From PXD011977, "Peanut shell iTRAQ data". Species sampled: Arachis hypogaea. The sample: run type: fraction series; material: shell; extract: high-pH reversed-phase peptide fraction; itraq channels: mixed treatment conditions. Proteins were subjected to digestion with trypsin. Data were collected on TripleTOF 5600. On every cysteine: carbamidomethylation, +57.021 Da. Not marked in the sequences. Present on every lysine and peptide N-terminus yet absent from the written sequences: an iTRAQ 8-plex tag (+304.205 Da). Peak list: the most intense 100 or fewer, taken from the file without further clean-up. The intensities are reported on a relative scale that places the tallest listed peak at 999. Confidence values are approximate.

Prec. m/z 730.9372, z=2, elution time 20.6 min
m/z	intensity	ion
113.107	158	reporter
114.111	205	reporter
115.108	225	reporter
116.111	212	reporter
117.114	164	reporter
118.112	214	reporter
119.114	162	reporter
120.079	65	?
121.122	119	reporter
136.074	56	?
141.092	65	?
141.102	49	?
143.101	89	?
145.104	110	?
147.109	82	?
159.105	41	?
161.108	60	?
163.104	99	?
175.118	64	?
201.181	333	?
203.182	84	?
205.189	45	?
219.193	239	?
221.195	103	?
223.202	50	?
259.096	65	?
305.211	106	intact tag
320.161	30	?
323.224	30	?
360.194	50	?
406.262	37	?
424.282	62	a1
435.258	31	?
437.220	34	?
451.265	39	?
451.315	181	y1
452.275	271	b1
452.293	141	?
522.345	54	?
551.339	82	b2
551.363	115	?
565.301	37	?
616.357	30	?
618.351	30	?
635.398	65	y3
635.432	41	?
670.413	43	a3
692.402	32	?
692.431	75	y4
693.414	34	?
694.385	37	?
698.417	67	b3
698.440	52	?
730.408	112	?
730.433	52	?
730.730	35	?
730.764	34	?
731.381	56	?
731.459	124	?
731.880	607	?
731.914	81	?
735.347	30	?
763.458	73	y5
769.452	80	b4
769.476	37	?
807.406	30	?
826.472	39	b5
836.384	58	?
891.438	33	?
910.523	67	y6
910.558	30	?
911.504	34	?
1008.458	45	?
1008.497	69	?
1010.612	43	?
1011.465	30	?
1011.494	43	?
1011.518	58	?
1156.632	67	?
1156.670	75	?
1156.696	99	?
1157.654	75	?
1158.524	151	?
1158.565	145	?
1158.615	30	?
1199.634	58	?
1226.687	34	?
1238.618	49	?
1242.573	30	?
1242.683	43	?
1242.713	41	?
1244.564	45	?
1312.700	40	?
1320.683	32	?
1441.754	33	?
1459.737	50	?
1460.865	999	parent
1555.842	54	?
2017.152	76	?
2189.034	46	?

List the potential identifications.
FVFAGPSK (high)

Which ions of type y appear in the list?
y1, y3, y4, y5 and y6.

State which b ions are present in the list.
b1, b2, b3, b4 and b5.

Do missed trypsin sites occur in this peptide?
None present.